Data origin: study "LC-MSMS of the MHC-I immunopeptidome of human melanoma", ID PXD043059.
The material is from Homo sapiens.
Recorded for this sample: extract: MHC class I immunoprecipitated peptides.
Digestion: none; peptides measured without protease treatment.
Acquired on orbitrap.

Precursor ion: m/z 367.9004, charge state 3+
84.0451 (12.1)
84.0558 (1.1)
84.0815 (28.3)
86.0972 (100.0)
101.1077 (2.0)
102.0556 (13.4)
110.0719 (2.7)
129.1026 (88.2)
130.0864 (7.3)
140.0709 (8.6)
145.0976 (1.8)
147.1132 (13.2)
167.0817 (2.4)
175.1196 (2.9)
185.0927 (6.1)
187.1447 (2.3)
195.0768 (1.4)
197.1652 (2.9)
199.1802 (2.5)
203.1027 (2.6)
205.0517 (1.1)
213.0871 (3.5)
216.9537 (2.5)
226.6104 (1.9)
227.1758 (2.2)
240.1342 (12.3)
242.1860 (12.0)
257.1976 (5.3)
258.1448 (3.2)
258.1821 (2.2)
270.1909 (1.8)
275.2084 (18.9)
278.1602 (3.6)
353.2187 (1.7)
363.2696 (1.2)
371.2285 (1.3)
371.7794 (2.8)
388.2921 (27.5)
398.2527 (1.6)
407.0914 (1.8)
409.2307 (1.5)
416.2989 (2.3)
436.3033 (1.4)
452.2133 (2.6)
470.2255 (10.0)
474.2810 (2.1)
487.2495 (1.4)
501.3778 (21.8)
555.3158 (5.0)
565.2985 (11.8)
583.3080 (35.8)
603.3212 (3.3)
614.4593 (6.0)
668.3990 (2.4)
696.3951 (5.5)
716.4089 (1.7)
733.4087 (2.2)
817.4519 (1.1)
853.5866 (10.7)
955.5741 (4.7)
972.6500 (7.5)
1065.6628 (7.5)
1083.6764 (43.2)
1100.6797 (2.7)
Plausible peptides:
1. ETEKILIKK: 99%
Molecular formula: C50H92N12O15
Bond coverage: 8 of 8
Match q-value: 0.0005
Organism: Homo sapiens
Precursor neutral mass: 1100.679 Da
Stretches of unproven order: none
Ion assignments: 84.0451 = imm(E-H2O), 84.0815 = imm(K-NH3), 86.0972 = imm(L/I), 101.1077 = imm(K), 102.0556 = a1, 129.1026 = y1-H2O, 130.0864 = y1-NH3, 147.1132 = y1, 199.1802 = int. IL-CO, 203.1027 = a2, 213.0871 = b2-H2O, 227.1758 = int. IL, 240.1342 = int. EK-H2O, 242.1860 = int. KI, 257.1976 = y2-H2O, 258.1448 = int. EK, 258.1821 = y2-NH3, 275.2084 = y2, 353.2187 = int. EKI-H2O, 363.2696 = y6-NH3++, 371.2285 = int. EKI, 371.7794 = y6++, 388.2921 = y3, 436.3033 = y7++, 470.2255 = b4-H2O, 501.3778 = y4, 583.3080 = b5-H2O, 614.4593 = y5, 696.3951 = b6-H2O, 853.5866 = y7-H2O, 955.5741 = b8, 972.6500 = y8